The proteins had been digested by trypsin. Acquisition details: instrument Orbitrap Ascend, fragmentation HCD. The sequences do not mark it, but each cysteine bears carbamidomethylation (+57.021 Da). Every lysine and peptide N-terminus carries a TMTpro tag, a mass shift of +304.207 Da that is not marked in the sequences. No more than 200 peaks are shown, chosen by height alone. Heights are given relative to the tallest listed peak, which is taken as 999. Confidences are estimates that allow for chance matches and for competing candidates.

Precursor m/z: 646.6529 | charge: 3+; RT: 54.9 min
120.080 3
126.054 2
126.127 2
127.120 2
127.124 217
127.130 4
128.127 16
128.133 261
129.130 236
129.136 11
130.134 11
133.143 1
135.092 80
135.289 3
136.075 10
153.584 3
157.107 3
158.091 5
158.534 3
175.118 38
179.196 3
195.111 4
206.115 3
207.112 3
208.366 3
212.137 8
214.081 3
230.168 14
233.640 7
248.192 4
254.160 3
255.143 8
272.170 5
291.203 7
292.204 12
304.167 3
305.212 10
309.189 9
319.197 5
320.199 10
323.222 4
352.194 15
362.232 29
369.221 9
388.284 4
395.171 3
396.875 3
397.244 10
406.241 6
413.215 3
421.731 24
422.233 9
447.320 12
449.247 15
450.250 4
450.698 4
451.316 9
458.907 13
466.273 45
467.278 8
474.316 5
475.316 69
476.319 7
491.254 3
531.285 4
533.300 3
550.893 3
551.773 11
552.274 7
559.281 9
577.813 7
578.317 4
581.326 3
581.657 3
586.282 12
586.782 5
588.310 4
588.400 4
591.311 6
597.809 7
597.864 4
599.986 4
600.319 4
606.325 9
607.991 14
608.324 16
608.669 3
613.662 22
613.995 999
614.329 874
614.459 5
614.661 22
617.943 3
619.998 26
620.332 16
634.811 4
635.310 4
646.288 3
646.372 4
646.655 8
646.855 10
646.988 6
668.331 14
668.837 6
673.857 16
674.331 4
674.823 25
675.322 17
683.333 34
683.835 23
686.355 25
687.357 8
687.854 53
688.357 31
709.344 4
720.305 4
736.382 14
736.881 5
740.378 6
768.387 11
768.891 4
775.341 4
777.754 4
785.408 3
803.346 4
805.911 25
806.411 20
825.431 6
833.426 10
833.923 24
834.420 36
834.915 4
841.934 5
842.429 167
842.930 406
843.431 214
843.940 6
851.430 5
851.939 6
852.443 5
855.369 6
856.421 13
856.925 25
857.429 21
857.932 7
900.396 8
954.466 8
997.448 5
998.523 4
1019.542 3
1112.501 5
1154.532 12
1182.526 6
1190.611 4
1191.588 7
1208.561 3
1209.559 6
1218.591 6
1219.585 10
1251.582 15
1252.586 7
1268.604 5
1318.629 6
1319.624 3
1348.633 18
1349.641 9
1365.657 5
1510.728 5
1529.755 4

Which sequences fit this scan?
GLPPS[Phospho]MERGYPPPR (99%)

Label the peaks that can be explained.
mz,ion
613.995,precursor-H3PO4+++
614.329,precursor-H3PO4+++ 13C
128.133,tag reporter
129.130,tag reporter
127.124,tag reporter
475.316,b2
687.854,b10-H3PO4++
466.273,y4
175.118,y1
683.333,y12-H3PO4++
688.357,b10-H3PO4++ 13C
362.232,b1
686.355,y6
421.731,y7++
683.835,y12-H3PO4++ 13C
614.661,precursor-H3PO4+++ 13C2
128.127,tag reporter
352.194,y3-NH3
449.247,y4-NH3
736.382,b11-H3PO4++
447.320,a2
586.282,y10-H3PO4++
551.773,y9++
129.136,tag reporter
130.134,tag reporter
136.075,imm Y
833.426,b13-H3PO4++
305.212,cleaved tag
369.221,y3
606.325,b9-H3PO4++
422.233,y7++ 13C
467.278,y4 13C
687.357,y6 13C
954.466,y8-NH3
646.655,precursor+++
255.143,y2-NH3
577.813,b8-H3PO4++
233.640,y4++
552.274,y9++ 13C
476.319,b2 13C
646.988,precursor+++ 13C
825.431,y7-NH3
158.091,y1-NH3
1268.604,y11-H3PO4
272.170,y2
1365.657,y12-H3PO4
736.881,b11-H3PO4++ 13C
586.782,y10-H3PO4++ 13C
127.130,tag reporter
634.811,y11-H3PO4++
998.523,b7-H3PO4
635.310,y11-H3PO4++ 13C
450.250,y4-NH3 13C
578.317,b8-H3PO4++ 13C
195.111,internal PP
157.107,y1-H2O
254.160,y2-H2O
413.215,y7-NH3++
126.127,tag reporter
127.120,tag reporter
133.143,tag reporter

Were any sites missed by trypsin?
Missed after R8; count 1.